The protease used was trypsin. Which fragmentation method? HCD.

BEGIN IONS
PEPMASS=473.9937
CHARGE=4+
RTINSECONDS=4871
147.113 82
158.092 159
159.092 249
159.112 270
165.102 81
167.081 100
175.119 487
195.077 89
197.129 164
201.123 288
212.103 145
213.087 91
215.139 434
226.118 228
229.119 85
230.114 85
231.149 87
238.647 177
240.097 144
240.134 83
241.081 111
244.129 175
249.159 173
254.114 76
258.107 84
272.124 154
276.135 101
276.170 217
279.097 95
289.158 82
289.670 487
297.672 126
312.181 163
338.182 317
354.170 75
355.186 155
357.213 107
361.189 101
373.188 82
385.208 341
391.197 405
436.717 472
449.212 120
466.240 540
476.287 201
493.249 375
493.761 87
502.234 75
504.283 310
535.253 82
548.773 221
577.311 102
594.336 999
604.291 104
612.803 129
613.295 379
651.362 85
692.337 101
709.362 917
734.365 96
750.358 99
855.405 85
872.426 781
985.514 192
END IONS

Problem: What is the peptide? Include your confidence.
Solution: {"FKDIFQEIYDKQYR": 0.99}

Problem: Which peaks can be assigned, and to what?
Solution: y1 = 175.119, y2 = 338.182, y3 = 466.240, y4 = 594.336, y4++ = 297.672, y5 = 709.362, y5++ = 355.186, y6 = 872.426, y6++ = 436.717, y7 = 985.514, b2 = 276.170, b3 = 391.197, b4 = 504.283, y1-NH3 = 158.092, y3-NH3 = 449.212, y4-NH3 = 577.311, y4-NH3++ = 289.158, y5-NH3 = 692.337, y6-NH3 = 855.405, y8-H2O++ = 548.773, y9-H2O++ = 612.803, y9-NH3++ = 613.295, b3-H2O = 373.188, b4-NH3++ = 244.129, a4 = 476.287, int(DI-CO) = 201.123, int(DI) = 229.119, int(QE-CO) = 230.114, int(QE-H2O) = 240.097, int(QE) = 258.107, int(FQ) = 276.135, int(YD) = 279.097, int(KDI) = 357.213, int(YDKQ) = 535.253

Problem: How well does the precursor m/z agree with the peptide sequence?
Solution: With a calculated m/z of 473.9940, the error comes to -0.6 ppm.

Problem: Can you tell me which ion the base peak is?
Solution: The peak at m/z 594.336 comes from y4, that is, the last 4 residues (KQYR), charge 1+.

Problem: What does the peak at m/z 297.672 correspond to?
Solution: What appears at m/z 297.672 is y4++, namely the last 4 residues (KQYR), charge 2+.

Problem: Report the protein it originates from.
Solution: isocitrate dehydrogenase (NADP(+)) (IDH1, A0A9L0TM63), residues 450 to 463.